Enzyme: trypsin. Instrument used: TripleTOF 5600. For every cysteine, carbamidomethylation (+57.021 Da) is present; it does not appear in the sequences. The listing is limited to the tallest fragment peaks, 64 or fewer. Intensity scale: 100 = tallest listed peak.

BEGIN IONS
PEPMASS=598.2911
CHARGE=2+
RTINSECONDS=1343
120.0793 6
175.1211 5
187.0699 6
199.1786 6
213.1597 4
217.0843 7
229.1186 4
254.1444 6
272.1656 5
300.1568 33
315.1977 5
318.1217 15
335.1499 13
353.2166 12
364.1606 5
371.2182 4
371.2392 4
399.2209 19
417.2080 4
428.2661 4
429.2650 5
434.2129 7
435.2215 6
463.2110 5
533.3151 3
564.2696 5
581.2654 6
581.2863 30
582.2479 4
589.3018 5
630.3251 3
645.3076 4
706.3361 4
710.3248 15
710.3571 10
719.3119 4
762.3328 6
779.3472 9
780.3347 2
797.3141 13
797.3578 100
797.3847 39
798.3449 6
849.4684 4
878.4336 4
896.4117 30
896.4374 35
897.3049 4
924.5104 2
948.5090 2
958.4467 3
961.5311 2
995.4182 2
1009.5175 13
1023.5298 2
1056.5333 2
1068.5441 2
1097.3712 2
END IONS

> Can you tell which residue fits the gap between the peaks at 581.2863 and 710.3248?
Subtraction gives 129.0385, which matches the residue mass of glutamate (E) (129.0426).

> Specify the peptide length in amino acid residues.
Peptide length = 10 residues.

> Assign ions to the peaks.
y1 +R: 175.1211
y2 +C: 335.1499
y3 +V: 434.2129
y4 +F: 581.2863
y5 +E: 710.3248
y6 +S: 797.3578
y7 +V: 896.4374
y8 +L: 1009.5175
b2 +AD: 187.0699
b3 +L: 300.1568
b4 +V: 399.2209
y2-NH3: 318.1217
y4-NH3: 564.2696
y6-H2O: 779.3472
y6-NH3: 780.3347
y7-H2O: 878.4336
a3: 272.1656
internal LV: 213.1597
internal DL: 229.1186
F immonium: 120.0793

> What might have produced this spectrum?
#1 ADLVSEFVCR (almost certain, 99%)

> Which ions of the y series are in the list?
y1, y2, y3, y4, y5, y6, y7 and y8.

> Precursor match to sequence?
The expected m/z is 598.2924, making the error -2.2 ppm.

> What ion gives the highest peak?
m/z 797.3578 is y6: the last 6 residues (SEFVCR), charge 1+.

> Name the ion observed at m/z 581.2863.
The peak at m/z 581.2863 is assigned to y4, which represents the last 4 residues (FVCR), charge 1+.